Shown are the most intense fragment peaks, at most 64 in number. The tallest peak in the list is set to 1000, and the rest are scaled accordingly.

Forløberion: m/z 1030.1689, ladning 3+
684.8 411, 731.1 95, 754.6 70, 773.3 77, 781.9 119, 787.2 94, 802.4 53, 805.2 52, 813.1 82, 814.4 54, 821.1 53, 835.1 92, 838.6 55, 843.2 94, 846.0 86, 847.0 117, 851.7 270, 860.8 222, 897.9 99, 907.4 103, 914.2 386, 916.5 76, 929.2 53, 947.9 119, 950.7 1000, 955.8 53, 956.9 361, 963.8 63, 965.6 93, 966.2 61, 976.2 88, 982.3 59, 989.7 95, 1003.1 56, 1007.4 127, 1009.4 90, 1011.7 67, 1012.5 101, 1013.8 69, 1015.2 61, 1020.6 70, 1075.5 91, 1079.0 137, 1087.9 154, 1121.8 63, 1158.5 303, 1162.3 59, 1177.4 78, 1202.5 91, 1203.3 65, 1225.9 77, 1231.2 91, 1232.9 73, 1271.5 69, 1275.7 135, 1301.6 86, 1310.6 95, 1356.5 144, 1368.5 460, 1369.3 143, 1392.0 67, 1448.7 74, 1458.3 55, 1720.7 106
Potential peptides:
1. KVEFNVETQSLGETGTPIMITQSEYMR (confidence 99%)
Modifications: none; Molecular formula: C133H214N34O46S2; Mass error: -1.4 ppm; Explained intensity: 50%; Bonds covered: 13 of 26; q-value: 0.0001; Stretches of unproven order: K1-Q9, G12-E13, G15-T16, M19-I20, S23-E24, M26-R27
Fragment ions: y11 = 1368.5 | y11++ = 684.8 | y7 = 914.2 | b18-H2O++ = 956.9 | y9 = 1158.5 | b16++ = 860.8 | b20++ = 1087.9 | y11 13C = 1369.3 | b20-H2O++ = 1079.0 | b11 = 1275.7 | y18++ = 1007.4 | b14++ = 781.9 | b16 = 1720.7 | y16++ = 907.4 | b24++ = 1310.6 | b9 = 1075.5 | b22++ = 1202.5 | y8-H2O = 1009.4 | b24-H2O++ = 1301.6 | y6 = 813.1 | b26-H2O++ = 1448.7 | y10 = 1271.5 | b25++ = 1392.0 | y17++ = 963.8 | b18++ = 966.2 | y14++ = 814.4

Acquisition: The protease here was trypsin. Peptides were fragmented with CID and the spectra were recorded on Orbitrap Fusion Lumos. Fragment tolerance: 0.5 m/z.